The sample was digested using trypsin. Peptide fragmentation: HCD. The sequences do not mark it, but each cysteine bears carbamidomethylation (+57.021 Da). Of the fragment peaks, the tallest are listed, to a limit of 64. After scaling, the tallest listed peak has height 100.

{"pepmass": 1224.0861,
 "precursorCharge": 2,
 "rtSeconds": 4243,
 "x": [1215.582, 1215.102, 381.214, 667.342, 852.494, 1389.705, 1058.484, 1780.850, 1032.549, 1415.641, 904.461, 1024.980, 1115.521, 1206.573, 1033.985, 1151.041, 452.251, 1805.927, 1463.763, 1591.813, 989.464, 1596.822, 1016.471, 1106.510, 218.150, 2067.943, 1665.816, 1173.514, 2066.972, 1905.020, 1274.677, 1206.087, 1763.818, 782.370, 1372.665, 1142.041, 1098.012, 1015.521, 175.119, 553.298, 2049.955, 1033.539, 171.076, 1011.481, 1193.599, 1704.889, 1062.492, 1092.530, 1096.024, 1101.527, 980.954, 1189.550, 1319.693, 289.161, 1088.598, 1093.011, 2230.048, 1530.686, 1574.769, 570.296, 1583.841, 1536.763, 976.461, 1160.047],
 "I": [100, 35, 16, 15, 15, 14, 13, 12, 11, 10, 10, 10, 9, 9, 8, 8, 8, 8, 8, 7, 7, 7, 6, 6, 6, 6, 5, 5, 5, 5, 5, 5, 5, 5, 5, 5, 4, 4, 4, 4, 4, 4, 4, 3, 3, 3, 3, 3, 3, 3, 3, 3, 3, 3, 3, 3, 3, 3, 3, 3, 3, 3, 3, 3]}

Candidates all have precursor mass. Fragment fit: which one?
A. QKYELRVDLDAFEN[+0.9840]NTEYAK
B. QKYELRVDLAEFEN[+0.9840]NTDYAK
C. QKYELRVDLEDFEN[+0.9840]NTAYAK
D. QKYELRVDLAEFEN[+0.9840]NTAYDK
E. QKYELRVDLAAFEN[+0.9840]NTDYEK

Option C.

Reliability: very high, 99%
Peak identities: 218.150 -> y2 | 381.214 -> y3 | 452.251 -> y4 | 553.298 -> y5 | 667.342 -> y6 | 782.370 -> y7 | 1058.484 -> y9 | 1173.514 -> y10 | 1415.641 -> y12 | 1096.024 -> y18²⁺ | 1032.549 -> b8 | 1274.677 -> b10 | 1389.705 -> b11 | 1536.763 -> b12 | 1665.816 -> b13 | 1780.850 -> b14 | 2066.972 -> b17 | 1033.985 -> b17²⁺ | 2230.048 -> b18 | 1115.521 -> b18²⁺ | 1151.041 -> b19²⁺ | 1015.521 -> b8-NH3 | 1372.665 -> b11-NH3 | 1763.818 -> b14-NH3 | 989.464 -> b16-H2O²⁺ | 2049.955 -> b17-NH3 | 1024.980 -> b17-H2O²⁺ | 1106.510 -> b18-H2O²⁺ | 1142.041 -> b19-H2O²⁺ | 1215.102 -> prec-H2O²⁺ | 1215.582 -> prec-NH3²⁺